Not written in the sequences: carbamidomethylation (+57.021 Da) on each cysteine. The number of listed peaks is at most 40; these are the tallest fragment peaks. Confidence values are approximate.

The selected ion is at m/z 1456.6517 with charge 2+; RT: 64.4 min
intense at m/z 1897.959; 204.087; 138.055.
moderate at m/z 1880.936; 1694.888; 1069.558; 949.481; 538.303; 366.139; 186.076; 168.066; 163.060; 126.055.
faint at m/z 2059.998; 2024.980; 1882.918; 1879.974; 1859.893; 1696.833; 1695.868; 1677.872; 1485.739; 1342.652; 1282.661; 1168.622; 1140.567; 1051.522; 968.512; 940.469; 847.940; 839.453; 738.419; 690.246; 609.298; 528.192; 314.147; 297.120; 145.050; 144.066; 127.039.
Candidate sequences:
- QGQVNVTETSLPFFK, glycosylated (about 1216 Da of glycan, composition uncertain), taking the precursor as the M+1 isotope peak (0.90)
Neutral mass: 2911.289 Da
Annotation:
- HexNAc fragment, 138.06
- HexNAc fragment, 144.07
- HexNAc-2H2O, 168.07
- HexNAc-H2O, 186.08
- HexNAc, 204.09
- b3-17, 297.12
- b3, 314.15
- HexHexNAc, 366.14
- Hex2HexNAc, 528.19
- y4, 538.30
- b6-17, 609.30
- y6, 738.42
- y7, 839.45
- Y0(2+), 847.94
- Y1(2+), 949.48
- y8, 968.51
- y9, 1069.56
- b11-17, 1140.57
- y10, 1168.62
- y11, 1282.66
- Y0, 1694.89
- Y1, 1897.96

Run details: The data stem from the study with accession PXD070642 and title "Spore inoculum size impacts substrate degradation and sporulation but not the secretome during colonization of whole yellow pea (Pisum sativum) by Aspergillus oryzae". The study covers Lathyrus oleraceus and Aspergillus oryzae RIB40. Recorded for this sample: material: aqueous extract of colonized pea; time: 7 days; medium: whole yellow pea (solid-state fermentation). The protein sample was treated with trypsin for digestion. Note that the instrument was Orbitrap Exploris 480.